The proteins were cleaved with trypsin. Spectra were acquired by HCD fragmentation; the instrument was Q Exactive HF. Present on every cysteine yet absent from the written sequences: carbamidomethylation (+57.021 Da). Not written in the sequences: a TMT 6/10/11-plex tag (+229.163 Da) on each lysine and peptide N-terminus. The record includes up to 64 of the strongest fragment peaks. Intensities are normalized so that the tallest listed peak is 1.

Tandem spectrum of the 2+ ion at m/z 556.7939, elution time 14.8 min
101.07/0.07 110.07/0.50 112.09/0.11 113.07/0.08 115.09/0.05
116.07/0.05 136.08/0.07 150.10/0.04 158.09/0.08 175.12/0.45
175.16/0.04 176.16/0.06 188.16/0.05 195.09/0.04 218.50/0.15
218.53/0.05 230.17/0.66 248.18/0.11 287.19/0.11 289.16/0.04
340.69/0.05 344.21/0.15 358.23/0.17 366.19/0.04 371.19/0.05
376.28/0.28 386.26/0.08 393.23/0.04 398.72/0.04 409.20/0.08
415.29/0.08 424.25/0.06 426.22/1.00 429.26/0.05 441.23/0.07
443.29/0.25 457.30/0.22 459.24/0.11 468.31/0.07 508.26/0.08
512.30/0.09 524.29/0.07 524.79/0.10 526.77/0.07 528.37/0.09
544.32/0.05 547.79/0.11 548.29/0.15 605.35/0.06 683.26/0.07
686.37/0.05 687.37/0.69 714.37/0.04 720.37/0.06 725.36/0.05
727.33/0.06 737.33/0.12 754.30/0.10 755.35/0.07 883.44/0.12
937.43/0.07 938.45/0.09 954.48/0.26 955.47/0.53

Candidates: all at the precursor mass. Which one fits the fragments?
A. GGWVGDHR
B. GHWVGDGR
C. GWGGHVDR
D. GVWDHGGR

Selected: D, GVWDHGGR. Totals of matched b and y ions: 4 for A, 5 for B, 3 for C and 8 for D.

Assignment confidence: 98%
Explained peaks: 426.22 -> y4; 687.37 -> b4; 230.17 -> tag ion; 110.07 -> imm H; 175.12 -> y1; 287.19 -> b1; 112.09 -> imm R-NH3; 547.79 -> p-H2O^2; 409.20 -> y4-NH3; 386.26 -> b2; 158.09 -> y1-NH3; 441.23 -> b6^2; 727.33 -> y6; 289.16 -> y3